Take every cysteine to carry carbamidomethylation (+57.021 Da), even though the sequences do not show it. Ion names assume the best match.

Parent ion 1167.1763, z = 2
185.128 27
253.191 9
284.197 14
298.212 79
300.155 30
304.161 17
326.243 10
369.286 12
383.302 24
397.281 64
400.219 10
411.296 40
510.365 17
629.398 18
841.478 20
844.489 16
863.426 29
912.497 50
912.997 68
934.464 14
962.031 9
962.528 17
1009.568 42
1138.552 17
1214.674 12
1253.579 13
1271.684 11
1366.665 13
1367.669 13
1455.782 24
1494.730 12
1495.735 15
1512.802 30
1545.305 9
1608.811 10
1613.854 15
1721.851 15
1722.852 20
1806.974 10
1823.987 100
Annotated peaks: 629.40 = y(6), 844.49 = y(9), 1214.67 = y(13), 1271.68 = y(14), 1455.78 = y(16), 1512.80 = y(17), 1613.85 = y(18), 1823.99 = y(20), 912.50 = y(20)(2+), 962.03 = y(21)(2+), 185.13 = b(2), 298.21 = b(3), 411.30 = b(4), 510.37 = b(5), 1806.97 = y(20)-17, 1009.57 = y(22)-18(2+), 383.30 = a(4), 326.24 = int(LIV), 397.28 = int(ALIV), 913.00 = y(20)(2+) 13C, 962.53 = y(21)(2+) 13C
Match: IALIVPLTGPSGPSSVGASLLNAAK
Probability correct: 90%
Lower-ranked matches: none
Modifications: none
Elemental formula: C105H181N27O32
Precursor error: +0.6 ppm
Explained intensity: 70%
Backbone bonds with an ion: 11 of 24
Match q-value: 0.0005
Observed mass: 2332.338 Da

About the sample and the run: Sample species: Methylocystis hydrogenophila. Experimental condition: strain: SC2; material: cells. The peptides result from digestion with trypsin. Analysis was carried out on Q Exactive.